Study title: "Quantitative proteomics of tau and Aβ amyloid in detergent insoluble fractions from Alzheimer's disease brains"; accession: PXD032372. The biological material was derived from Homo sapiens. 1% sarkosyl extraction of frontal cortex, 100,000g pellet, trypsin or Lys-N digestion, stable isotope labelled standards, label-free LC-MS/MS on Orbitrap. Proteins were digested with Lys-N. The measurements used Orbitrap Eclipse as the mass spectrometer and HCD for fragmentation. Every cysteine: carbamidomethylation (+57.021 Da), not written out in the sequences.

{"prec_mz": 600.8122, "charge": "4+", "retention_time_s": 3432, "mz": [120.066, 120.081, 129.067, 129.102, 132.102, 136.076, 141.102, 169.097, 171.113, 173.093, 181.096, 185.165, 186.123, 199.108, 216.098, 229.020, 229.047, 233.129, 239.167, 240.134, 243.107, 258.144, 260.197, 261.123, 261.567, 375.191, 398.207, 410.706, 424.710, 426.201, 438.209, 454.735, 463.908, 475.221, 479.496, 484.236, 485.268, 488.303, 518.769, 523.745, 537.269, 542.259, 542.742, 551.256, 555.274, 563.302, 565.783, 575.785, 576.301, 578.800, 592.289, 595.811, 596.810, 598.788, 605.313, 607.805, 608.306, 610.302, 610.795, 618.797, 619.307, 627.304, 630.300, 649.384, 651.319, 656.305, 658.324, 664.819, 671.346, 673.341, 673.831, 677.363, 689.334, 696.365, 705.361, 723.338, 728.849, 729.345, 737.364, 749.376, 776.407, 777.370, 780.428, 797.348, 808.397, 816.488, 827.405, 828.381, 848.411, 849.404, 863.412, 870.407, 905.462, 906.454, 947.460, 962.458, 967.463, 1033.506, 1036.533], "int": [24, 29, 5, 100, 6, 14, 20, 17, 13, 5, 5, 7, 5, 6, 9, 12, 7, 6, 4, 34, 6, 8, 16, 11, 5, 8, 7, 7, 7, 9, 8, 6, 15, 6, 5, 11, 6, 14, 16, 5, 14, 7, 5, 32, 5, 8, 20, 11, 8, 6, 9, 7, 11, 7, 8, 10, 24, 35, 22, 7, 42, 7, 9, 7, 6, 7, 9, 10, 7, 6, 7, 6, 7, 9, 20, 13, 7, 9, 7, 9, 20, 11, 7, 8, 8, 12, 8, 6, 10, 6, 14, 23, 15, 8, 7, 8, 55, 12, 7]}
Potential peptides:
  KQLDDKDEEINQQSQLVEKL (confidence 99%)
Molecular formula: C101H170N28O39 | Calculated mass: 2399.2180 Da | Intensity explained: 19% | Backbone bonds with an ion: 10 of 19 | Protein's organism: Homo sapiens | Measured neutral mass: 2399.220 Da | Order taken from the database: K1-D4, D5-E9, S14-L16
Peak assignments: b2-H2O^2 120.08 | y1 132.10 | b2-NH3 240.13 | y2 260.20 | b4 485.27 | y4 488.30 | b9-H2O^2 542.26 | b9-NH3^2 542.74 | b9^2 551.26 | b10-H2O^2 598.79 | b10^2 607.81 | b11-NH3^2 656.31 | b11^2 664.82 | b17^3 671.35 | b12^2 728.85 | b12^2 M+1 729.35 | y7 816.49 | b14-H2O^2 827.41
Probable second peptide in the scan: KNVLGHMQQGGSPTPFDRNFAT, 4+, precursor 601.30. Ions: y1 120.07 | y6 723.34 | y7 870.41 | y8 967.46 | b9 1036.53